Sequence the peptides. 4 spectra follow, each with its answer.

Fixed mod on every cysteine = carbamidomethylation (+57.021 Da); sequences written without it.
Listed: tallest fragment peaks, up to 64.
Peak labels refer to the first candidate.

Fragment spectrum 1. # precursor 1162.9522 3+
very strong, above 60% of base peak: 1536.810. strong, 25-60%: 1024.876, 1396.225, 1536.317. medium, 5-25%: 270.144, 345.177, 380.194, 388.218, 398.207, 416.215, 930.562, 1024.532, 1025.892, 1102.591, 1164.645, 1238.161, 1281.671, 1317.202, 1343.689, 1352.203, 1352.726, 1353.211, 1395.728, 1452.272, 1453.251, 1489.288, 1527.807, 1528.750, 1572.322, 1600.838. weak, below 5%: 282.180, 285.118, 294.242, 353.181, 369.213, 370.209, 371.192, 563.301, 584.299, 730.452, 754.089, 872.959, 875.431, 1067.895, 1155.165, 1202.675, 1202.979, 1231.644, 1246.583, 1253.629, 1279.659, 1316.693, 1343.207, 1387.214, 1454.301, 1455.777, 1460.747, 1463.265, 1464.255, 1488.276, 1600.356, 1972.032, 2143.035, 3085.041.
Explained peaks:
mz,ion
730.452,y6
930.562,y8
1102.591,y10
1231.644,y11
872.959,y15²⁺
1316.693,y23²⁺
1352.203,y24²⁺
1395.728,y25²⁺
1452.272,y26²⁺
1536.317,y28²⁺
1600.356,y30²⁺
345.177,b4
416.215,b5
584.299,b7
1343.207,y24-H2O²⁺
1343.689,y24-NH3²⁺
1387.214,y25-NH3²⁺
1527.807,y28-NH3²⁺
270.144,b3-H2O
398.207,b5-H2O
388.218,a5
282.180,internal PAI
369.213,internal PAIS
370.209,internal LQQ
1396.225,y25²⁺ 13C
1536.810,y28²⁺ 13C
Rank 1: SSLGAPAISAASFLQDLIHRYGEGDSLTLQQLK
Match probability: 90%
Runners-up: nothing close
Modified residues: none; Formula: C154H248N42O50; Bonds covered: 12 of 32; Order not shown by the fragments: S1-L3, P6-A7, A11-I18, H19-G22, G24-D25, S26-L27, T28-K33

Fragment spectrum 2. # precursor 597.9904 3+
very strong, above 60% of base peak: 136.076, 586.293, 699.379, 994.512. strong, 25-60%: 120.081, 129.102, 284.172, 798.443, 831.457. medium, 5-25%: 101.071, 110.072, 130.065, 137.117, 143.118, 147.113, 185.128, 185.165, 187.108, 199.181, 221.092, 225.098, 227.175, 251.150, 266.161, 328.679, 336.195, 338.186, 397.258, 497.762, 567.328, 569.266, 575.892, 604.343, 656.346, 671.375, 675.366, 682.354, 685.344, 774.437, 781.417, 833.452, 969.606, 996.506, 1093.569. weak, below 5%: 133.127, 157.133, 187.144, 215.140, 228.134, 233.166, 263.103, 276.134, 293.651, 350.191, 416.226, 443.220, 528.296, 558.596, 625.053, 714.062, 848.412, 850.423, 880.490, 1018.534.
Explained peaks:
mz,ion
147.113,y1
284.172,y2
397.258,y3
528.296,y4
675.366,y5
338.186,y5²⁺
774.437,y6
831.457,y7
416.226,y7²⁺
994.512,y8
497.762,y8²⁺
1093.569,y9
586.293,b6
293.651,b6²⁺
699.379,b7
350.191,b7²⁺
798.443,b8
1018.534,b10
129.102,y1-H2O
266.161,y2-H2O
120.081,b2-H2O²⁺
569.266,b6-NH3
682.354,b7-NH3
781.417,b8-NH3
221.092,internal YG
228.134,internal NI
251.150,internal LH
101.071,imm Q
110.072,imm H
136.076,imm Y
Rank 1: KQASGNIVYGVFMLHK
Match probability: 99%
Runners-up: nothing close
Modified residues: none; Formula: C82H130N22O21S; Bonds covered: 10 of 15; Order not shown by the fragments: K1-N6

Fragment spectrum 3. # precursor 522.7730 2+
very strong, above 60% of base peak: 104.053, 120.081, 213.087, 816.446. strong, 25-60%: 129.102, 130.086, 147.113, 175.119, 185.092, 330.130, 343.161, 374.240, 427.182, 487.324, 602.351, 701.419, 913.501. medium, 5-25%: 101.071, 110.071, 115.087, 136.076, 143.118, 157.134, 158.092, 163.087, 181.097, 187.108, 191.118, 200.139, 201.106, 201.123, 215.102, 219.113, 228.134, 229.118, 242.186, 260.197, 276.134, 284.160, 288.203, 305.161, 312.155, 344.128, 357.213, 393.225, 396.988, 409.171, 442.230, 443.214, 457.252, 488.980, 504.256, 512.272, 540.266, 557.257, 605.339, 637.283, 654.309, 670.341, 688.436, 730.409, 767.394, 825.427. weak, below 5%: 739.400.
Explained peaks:
mz,ion
147.113,y1
260.197,y2
374.240,y3
487.324,y4
602.351,y5
701.419,y6
816.446,y7
913.501,y8
457.252,y8²⁺
344.128,b3
129.102,y1-H2O
130.086,y1-NH3
242.186,y2-H2O
357.213,y3-NH3
201.106,a2
312.155,internal PDV
330.130,internal DVN[+0.9840]
343.161,internal N[+0.9840]LN
427.182,internal PDVN[+0.9840]
442.230,internal VN[+0.9840]LN
443.214,internal DVN[+0.9840]L
540.266,internal PDVN[+0.9840]L
654.309,internal PDVN[+0.9840]LN
104.053,imm M
Rank 1: MPDVN[+0.9840]LNLK
Match probability: 99%
Runners-up: nothing close
Modified residues: deamidation on N5; Formula: C45H77N11O15S; Bonds covered: 8 of 8; Order not shown by the fragments: none

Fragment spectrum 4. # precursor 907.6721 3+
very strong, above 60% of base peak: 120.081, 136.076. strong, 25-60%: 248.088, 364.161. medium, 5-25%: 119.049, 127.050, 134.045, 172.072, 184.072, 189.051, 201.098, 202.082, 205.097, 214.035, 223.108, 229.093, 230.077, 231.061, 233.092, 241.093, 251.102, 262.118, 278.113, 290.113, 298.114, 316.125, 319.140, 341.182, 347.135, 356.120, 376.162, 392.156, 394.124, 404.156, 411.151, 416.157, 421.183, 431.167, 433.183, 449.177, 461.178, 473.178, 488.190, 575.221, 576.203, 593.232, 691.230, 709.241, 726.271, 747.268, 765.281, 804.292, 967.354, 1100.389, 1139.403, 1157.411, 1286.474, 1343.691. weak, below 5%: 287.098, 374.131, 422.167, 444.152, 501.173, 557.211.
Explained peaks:
mz,ion
134.045,y1
248.088,y2
411.151,y3
726.271,y8
172.072,b3
229.093,b4
392.156,b5
449.177,b6
593.232,b8
765.281,b10
1100.389,b13
1157.411,b14
230.077,y2-H2O
231.061,y2-NH3
394.124,y3-NH3
709.241,y8-NH3
431.167,b6-H2O
488.190,b7-H2O
575.221,b8-H2O
747.268,b10-H2O
804.292,b11-H2O
967.354,b12-H2O
1139.403,b14-H2O
1286.474,b15-H2O
201.098,a4
364.161,a5
421.183,a6
184.072,internal SN-H2O
202.082,internal SN
205.097,internal GF
223.108,internal SY-CO
233.092,internal SY-H2O
251.102,internal SY
262.118,internal NF
278.113,internal YN
287.098,internal GND
319.140,internal FGN
374.131,internal NDGS
376.162,internal GFGN
422.167,internal GSYN
120.081,imm F
136.076,imm Y
Rank 1: GGGGYGGSGDGYN[+0.9840]GFGNDGSNFGGGGSYND
Match probability: 90%
Runners-up: nothing close
Modified residues: deamidation on N13; Formula: C112H145N33O48; Bonds covered: 12 of 29; Order not shown by the fragments: G7-S8, G9-D10, G11-N13, F15-F22, G23-S27

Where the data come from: This one is from Homo sapiens. Fragmentation = HCD.